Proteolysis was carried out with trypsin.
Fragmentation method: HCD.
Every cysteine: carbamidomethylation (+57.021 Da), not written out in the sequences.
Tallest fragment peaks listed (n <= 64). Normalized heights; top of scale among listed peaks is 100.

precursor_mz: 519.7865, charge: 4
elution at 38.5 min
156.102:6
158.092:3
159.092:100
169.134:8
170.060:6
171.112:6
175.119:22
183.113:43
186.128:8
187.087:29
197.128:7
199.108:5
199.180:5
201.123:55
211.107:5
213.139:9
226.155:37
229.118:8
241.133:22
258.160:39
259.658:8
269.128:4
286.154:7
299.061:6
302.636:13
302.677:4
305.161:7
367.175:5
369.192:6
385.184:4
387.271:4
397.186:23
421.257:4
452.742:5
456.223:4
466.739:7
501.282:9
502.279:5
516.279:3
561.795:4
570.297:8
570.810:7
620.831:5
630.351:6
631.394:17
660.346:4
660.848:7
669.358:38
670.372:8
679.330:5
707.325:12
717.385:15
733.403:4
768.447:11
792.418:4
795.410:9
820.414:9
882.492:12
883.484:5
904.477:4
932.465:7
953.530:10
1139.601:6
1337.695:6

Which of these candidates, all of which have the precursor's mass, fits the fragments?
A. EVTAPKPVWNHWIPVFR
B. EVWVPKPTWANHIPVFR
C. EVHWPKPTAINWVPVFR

It is B, EVWVPKPTWANHIPVFR.

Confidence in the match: near certain, 99%
Fragment assignments:
* 158.092 = y1-NH3
* 159.092 = imm(W)
* 169.134 = internal VP-CO
* 171.112 = internal PT-CO
* 175.119 = y1
* 197.128 = internal VP
* 199.108 = internal PT
* 201.123 = a2
* 211.107 = b2-H2O
* 226.155 = internal PK
* 229.118 = b2
* 258.160 = internal VW-CO
* 259.658 = y4++
* 286.154 = internal VW
* 305.161 = y2-NH3
* 367.175 = internal PTW-H2O
* 385.184 = internal PTW
* 397.186 = b3-H2O
* 421.257 = y3
* 456.223 = internal PTWA
* 501.282 = y4-NH3
* 561.795 = y9-NH3++
* 620.831 = y10++
* 631.394 = y5
* 660.346 = y11-H2O++
* 660.848 = y11-NH3++
* 669.358 = y11++
* 707.325 = internal PTWANH
* 733.403 = y12++
* 768.447 = y6
* 882.492 = y7
* 953.530 = y8
* 1139.601 = y9
* 1337.695 = y11